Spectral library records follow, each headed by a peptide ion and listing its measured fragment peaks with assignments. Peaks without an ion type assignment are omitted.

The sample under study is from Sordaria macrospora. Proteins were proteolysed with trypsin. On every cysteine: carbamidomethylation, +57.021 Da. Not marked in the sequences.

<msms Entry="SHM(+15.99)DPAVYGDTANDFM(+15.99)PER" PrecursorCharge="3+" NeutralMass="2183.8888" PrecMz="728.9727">
<MZ>169.097 173.092 175.120 189.087 199.072 217.083 221.092 225.098 230.078 256.094 268.166 274.104 308.136 336.119 372.134 384.191 401.215 423.162 431.163 437.166 484.253 487.162 548.251 584.210 591.253 627.257 631.322 637.241 655.252 690.326 695.318 726.327 736.308 737.286 746.348 754.320 810.345 853.391 860.391 889.392 907.368 917.384 924.390 931.431 974.400 978.395 995.428 1025.434 1032.474 1079.441 1089.430 1096.478 1147.499 1204.524 1268.522 1367.587 1414.555 1431.599</MZ>
<RelativeIntensity>0.037 0.030 0.158 0.021 0.031 0.056 0.060 0.137 0.031 0.061 0.032 0.054 0.019 0.182 0.063 0.061 0.686 0.056 0.047 0.061 0.055 0.259 0.183 0.044 0.063 0.029 0.204 0.035 0.502 0.209 0.296 0.124 0.062 0.043 0.133 1.000 0.232 0.074 0.434 0.021 0.086 0.267 0.457 0.199 0.083 0.047 0.260 0.028 0.103 0.021 0.096 0.076 0.035 0.166 0.134 0.036 0.040 0.023</RelativeIntensity>
<ann>"int(PA)" "int(TA)" "y1" "int(DT-CO)" "int(DT-H2O)" "int(DT)" "int(YG)" "b2" "int(ND)" "int(GDT-H2O)" "int(PAV)" "int(GDT)" "b3-CH4SO" "int(YGD)" "b3" "y3-NH3" "y3" "b4-CH4SO" "int(M(+15.99)DPA)" "int(YGDT)" "y4-CH4SO" "b4" "y4" "b5" "b6-CH4SO" "a6" "y5-CH4SO" "b6-H2O" "b6" "b7-CH4SO" "y5" "a7" "b7-H2O" "b14-NH3²⁺" "y6-CH4SO" "b7" "y6" "b8-CH4SO" "y7-CH4SO" "a8" "y7-NH3" "b8" "y7" "y8-CH4SO" "b9" "y8-NH3" "y8" "b10-CH4SO" "y9-CH4SO" "y9-NH3" "b10" "y9" "y10-CH4SO" "y11-CH4SO" "y11" "y12-CH4SO" "y12-NH3" "y12"</ann>
</msms>
Estimated confidence: very strong

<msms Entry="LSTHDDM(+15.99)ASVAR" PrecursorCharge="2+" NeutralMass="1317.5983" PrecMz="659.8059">
<MZ>110.071 175.119 477.223 503.295 509.226 527.750 559.745 571.262 586.327 603.267 627.806 669.276 701.355 765.353 816.383 880.388 953.445</MZ>
<RelativeIntensity>0.460 0.204 0.421 0.145 0.655 0.237 0.483 0.255 0.107 0.115 1.000 0.068 0.182 0.197 0.766 0.576 0.150</RelativeIntensity>
<ann>"immonium H" "y1" "y9-CH4SO²⁺" "y5" "y9²⁺" "y10-CH4SO²⁺" "y10²⁺" "y11-CH4SO²⁺" "y6-CH4SO" "y11²⁺" "p-CH4SO²⁺" "b6" "y7-CH4SO" "y7" "y8-CH4SO" "y8" "y9-CH4SO"</ann>
</msms>
Estimated confidence: very strong

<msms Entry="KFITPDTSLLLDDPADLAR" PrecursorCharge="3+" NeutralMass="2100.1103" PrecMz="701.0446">
<MZ>175.119 199.180 201.124 213.086 227.174 229.117 246.156 284.124 314.134 344.146 359.240 389.254 436.729 472.291 474.269 490.301 514.252 545.306 625.329 627.332 642.356 757.384 785.422 854.406 872.417 890.461 967.495 985.500 1003.547 1098.591 1116.636</MZ>
<RelativeIntensity>0.043 0.042 0.012 0.016 0.024 0.019 0.010 0.024 0.029 0.027 0.118 0.023 0.013 0.031 0.038 0.064 0.017 0.068 0.025 0.020 1.000 0.213 0.015 0.016 0.539 0.176 0.020 0.329 0.346 0.122 0.210</RelativeIntensity>
<ann>"y1" "int(LL-CO)" "int(SL)" "int(PD)" "int(LL)" "int(LD)" "y2" "int(DPA)" "int(TPD)" "int(LDD)" "y3" "b3" "b8-H2O²⁺" "b4-H2O" "y4" "b4" "int(PDTSL)" "y5" "y6-NH3" "int(PDTSLL)" "y6" "y7" "b7-H2O" "y8-H2O" "y8" "b8" "y9-H2O" "y9" "b9" "y10" "b10"</ann>
</msms>
Estimated confidence: very strong

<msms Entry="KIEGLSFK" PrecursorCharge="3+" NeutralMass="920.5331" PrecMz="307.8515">
<MZ>84.045 84.081 86.097 101.108 102.055 120.081 129.102 130.086 147.113 207.112 224.176 235.106 242.186 294.181 353.218 381.213 400.255 410.239 411.228 428.249 513.340 541.332</MZ>
<RelativeIntensity>0.038 0.671 1.000 0.050 0.056 0.074 0.382 0.181 0.381 0.245 0.011 0.031 0.040 0.179 0.020 0.369 0.073 0.070 0.021 0.194 0.019 0.026</RelativeIntensity>
<ann>"immonium E-H2O" "immonium K-NH3" "immonium L/I" "a1" "immonium E" "immonium F" "y1-H2O" "y1-NH3" "y1" "int(SF-CO)" "b2-H2O" "int(SF)" "b2" "y2" "b3-H2O" "y3" "a4" "b4-H2O" "b4-NH3" "b4" "a5" "b5"</ann>
</msms>
Estimated confidence: very strong

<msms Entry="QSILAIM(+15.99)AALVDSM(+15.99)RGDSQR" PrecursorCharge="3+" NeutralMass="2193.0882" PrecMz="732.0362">
<MZ>158.092 175.119 188.103 198.087 199.071 216.097 298.212 301.189 311.170 312.157 329.182 390.209 424.254 425.239 442.267 495.292 496.277 608.379 675.815 711.351 726.358 841.402 876.915 933.478 952.434 1050.415 1357.675 1504.714 1568.704 1617.807 1688.829 1801.915</MZ>
<RelativeIntensity>0.052 0.271 0.114 0.479 0.069 0.447 0.059 0.051 0.522 0.218 0.421 0.752 0.172 0.594 0.067 0.217 0.272 0.066 0.084 0.060 0.095 0.072 0.148 0.063 0.378 0.065 0.414 0.719 0.442 0.750 1.000 0.776</RelativeIntensity>
<ann>"y1-NH3" "y1" "a2" "b2-H2O" "b2-NH3" "b2" "int(ILA)" "a3" "b3-H2O" "b3-NH3" "b3" "y3" "b4-H2O" "b4-NH3" "b4" "b5-H2O" "b5-NH3" "b6-H2O" "y12²⁺" "y13²⁺" "p-NH3³⁺" "y15²⁺" "y16²⁺" "y17²⁺" "y8" "y9-NH3" "y13-CH4SO" "y14-CH4SO" "y14" "y15-CH4SO" "y16-CH4SO" "y17-CH4SO"</ann>
</msms>
Estimated confidence: very strong

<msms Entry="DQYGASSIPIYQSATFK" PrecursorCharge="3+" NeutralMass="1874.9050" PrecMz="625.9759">
<MZ>129.065 129.102 130.087 136.076 147.112 183.149 211.144 216.097 221.091 227.066 244.093 292.129 294.181 374.205 379.160 395.229 407.155 447.145 464.174 466.264 502.264 507.222 518.192 527.779 535.213 553.301 663.346 664.327 681.361 691.269 692.257 709.279 844.418 957.504 1054.553</MZ>
<RelativeIntensity>0.037 0.063 0.030 0.240 0.095 0.614 0.300 0.030 0.036 0.075 0.379 0.112 0.090 0.026 0.034 0.080 0.074 0.021 0.047 0.035 0.033 0.028 0.039 0.119 0.147 0.243 0.026 0.120 0.200 0.040 0.026 0.033 1.000 0.267 0.769</RelativeIntensity>
<ann>"int(GA)" "y1-H2O" "y1-NH3" "immonium Y" "y1" "int(IP-CO)" "int(IP)" "a2" "int(YG)" "b2-NH3" "b2" "int(QY)" "y2" "int(PIY)" "a3" "y3" "b3" "b4-NH3" "b4" "y4" "int(PIYQ)" "a5" "b5-NH3" "y9²⁺" "b5" "y5" "y6-H2O" "y6-NH3" "y6" "b7-H2O" "b7-NH3" "b7" "y7" "y8" "y9"</ann>
</msms>
Estimated confidence: very strong